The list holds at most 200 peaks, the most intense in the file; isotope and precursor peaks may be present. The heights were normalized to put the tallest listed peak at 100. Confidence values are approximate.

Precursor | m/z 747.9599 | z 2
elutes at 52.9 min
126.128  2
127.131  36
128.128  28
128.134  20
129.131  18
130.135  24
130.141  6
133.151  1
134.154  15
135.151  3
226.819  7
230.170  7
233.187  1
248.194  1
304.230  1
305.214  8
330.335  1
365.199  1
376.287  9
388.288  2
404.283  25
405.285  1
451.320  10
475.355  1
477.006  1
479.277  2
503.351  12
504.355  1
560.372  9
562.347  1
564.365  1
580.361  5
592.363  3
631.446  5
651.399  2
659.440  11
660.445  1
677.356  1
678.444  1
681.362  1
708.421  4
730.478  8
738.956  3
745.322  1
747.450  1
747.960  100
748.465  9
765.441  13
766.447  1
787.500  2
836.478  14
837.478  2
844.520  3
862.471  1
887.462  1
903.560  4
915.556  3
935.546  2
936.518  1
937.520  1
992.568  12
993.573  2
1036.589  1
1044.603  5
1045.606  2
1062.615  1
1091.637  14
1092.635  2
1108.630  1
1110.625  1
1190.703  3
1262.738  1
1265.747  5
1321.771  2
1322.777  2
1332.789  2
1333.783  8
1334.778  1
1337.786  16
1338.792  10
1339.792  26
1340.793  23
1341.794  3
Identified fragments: 451.320 is y1; 580.361 is y2; 651.399 is y3; 708.421 is y4; 765.441 is y5; 836.478 is y6; 935.546 is y7; 992.568 is y8; 1091.637 is y9; 404.283 is b1; 503.351 is b2; 560.372 is b3; 659.440 is b4; 730.478 is b5; 787.500 is b6; 844.520 is b7; 915.556 is b8; 1044.603 is b9; 562.347 is y2-H2O; 376.287 is a1; 475.355 is a2; 631.446 is a4; 738.956 is prec-H2O^2; 747.960 is prec^2; 305.214 is tag ion; 126.128 is reporter; 127.131 is reporter; 128.128 is reporter; 128.134 is reporter; 129.131 is reporter; 130.135 is reporter; 130.141 is reporter; 133.151 is reporter; 134.154 is reporter; 135.151 is reporter; 405.285 is b1 M+1; 504.355 is b2 M+1; 660.445 is b4 M+1; 748.465 is prec^2 M+1; 766.447 is y5 M+1; 837.478 is y6 M+1; 993.573 is y8 M+1; 1045.606 is b9 M+1; 1092.635 is y9 M+1
Candidate sequences: {"(tmtpro)-VVGVAGGAEK(tmtpro)": "very high, 99%"}
Calculated monoisotopic mass: 1493.9063 Da; Error: -0.7 ppm; Share of listed intensity explained: 76%; Cleavages seen: 9 of 9; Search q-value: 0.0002

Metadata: enzyme=trypsin. The mass spectrometer used for acquisition was Orbitrap Fusion Lumos.